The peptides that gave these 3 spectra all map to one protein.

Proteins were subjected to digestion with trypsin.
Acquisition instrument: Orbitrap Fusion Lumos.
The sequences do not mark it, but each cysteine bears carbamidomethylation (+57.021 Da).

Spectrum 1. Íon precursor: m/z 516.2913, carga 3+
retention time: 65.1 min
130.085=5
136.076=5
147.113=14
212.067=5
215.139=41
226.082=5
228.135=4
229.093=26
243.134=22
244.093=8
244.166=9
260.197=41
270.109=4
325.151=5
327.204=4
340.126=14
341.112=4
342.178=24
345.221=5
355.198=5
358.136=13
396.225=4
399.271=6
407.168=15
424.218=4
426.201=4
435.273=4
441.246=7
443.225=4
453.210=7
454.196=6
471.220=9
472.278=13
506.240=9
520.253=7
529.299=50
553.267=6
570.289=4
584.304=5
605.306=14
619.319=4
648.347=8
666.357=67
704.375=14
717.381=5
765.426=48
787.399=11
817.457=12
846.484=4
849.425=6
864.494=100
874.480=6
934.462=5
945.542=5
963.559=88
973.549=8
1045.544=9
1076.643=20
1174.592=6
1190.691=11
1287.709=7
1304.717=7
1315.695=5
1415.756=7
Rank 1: IENNLVVVHGPDLK
Confidence in the match: 99%
Assigned peaks: y1-NH3+ = 130.085, y1+ = 147.113, a2+ = 215.139, internal EN-H2O = 226.082, internal NL = 228.135, internal NN = 229.093, b2+ = 243.134, internal EN = 244.093, y2+ = 260.197, internal GPD = 270.109, internal NLV = 327.204, internal ENN-H2O = 340.126, internal NNL = 342.178, internal ENN = 358.136, internal HGPD = 407.168, internal VVVH = 435.273, internal NNLV = 441.246, a4+ = 443.225, b4-H2O+ = 453.210, b4-NH3+ = 454.196, b4+ = 471.220, y4+ = 472.278, y5+ = 529.299, b5+ = 584.304, y6-H2O+ = 648.347, y6+ = 666.357, y7+ = 765.426, y8-H2O+ = 846.484, y8+ = 864.494, y9+ = 963.559, y10+ = 1076.643, y11+ = 1190.691, y12-NH3+ = 1287.709, y13-H2O+ = 1415.756

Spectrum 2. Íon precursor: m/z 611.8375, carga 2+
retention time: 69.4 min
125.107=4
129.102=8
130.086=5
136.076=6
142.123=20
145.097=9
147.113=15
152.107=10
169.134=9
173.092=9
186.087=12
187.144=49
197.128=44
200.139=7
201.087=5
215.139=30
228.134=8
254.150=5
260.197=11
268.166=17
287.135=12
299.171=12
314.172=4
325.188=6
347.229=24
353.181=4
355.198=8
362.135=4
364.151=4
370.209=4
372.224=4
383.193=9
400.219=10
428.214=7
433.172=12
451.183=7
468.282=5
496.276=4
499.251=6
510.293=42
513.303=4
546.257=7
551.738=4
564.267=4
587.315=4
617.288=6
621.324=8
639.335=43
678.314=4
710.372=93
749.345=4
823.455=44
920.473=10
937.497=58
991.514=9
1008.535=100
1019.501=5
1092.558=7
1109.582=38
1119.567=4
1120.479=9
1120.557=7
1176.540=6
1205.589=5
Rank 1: LTANLAEYSIK
Confidence in the match: 99%
Assigned peaks: y1-H2O+ = 129.102, y1-NH3+ = 130.086, immonium Y = 136.076, internal TA-CO = 145.097, y1+ = 147.113, internal TA = 173.092, internal AN = 186.087, a2+ = 187.144, b2-H2O+ = 197.128, internal NL-CO = 200.139, internal AE = 201.087, b2+ = 215.139, internal NL = 228.134, y2+ = 260.197, b3-H2O+ = 268.166, internal TAN = 287.135, internal ANL = 299.171, internal LAE = 314.172, y3+ = 347.229, internal AEY = 364.151, internal ANLA = 370.209, a4+ = 372.224, b4-NH3+ = 383.193, b4+ = 400.219, internal NLAE = 428.214, internal AEYS = 451.183, b5-NH3+ = 496.276, y4+ = 510.293, b5+ = 513.303, y5-H2O+ = 621.324, y5+ = 639.335, y6+ = 710.372, y7+ = 823.455, y8-NH3+ = 920.473, y8+ = 937.497, y9-NH3+ = 991.514, y9+ = 1008.535, y10-NH3+ = 1092.558, y10+ = 1109.582

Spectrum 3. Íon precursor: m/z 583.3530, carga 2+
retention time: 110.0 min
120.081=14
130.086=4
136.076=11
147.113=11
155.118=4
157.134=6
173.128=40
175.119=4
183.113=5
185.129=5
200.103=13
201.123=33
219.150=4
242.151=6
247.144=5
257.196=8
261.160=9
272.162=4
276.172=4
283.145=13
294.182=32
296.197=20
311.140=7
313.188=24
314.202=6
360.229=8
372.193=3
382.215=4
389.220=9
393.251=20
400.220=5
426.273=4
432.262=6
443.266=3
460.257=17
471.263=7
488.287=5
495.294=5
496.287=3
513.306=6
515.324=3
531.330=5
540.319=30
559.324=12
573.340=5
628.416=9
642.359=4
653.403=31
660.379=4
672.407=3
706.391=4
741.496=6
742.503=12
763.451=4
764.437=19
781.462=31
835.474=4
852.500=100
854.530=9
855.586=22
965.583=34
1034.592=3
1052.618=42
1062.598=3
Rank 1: LSIAQLFVFK
Confidence in the match: 99%
Assigned peaks: immonium F = 120.081, y1-NH3+ = 130.086, y1+ = 147.113, internal IA-CO = 157.134, a2+ = 173.128, b2-H2O+ = 183.113, internal IA = 185.129, internal AQ = 200.103, b2+ = 201.123, internal FV-CO = 219.150, internal QL = 242.151, internal FV = 247.144, internal LF = 261.160, internal SIA = 272.162, y2-H2O+ = 276.172, y2+ = 294.182, b3-H2O+ = 296.197, internal IAQ = 313.188, internal LFV = 360.229, internal QLF = 389.220, y3+ = 393.251, internal SIAQ = 400.220, internal IAQL = 426.273, internal AQLF = 460.257, internal QLFV = 488.287, b5-H2O+ = 495.294, b5+ = 513.306, y4+ = 540.319, y5+ = 653.403, y6-NH3+ = 764.437, y6+ = 781.462, y7-NH3+ = 835.474, y7+ = 852.500, y8+ = 965.583, y9+ = 1052.618

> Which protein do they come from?
Uncharacterized protein (g.43788, A0A1B6FQX4, Cuerna arida).

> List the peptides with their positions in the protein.
LTANLAEYSIK (178-188), IENNLVVVHGPDLK (339-352), LSIAQLFVFK (358-367).

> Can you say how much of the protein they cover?
Covered residues: 35/396 (9%).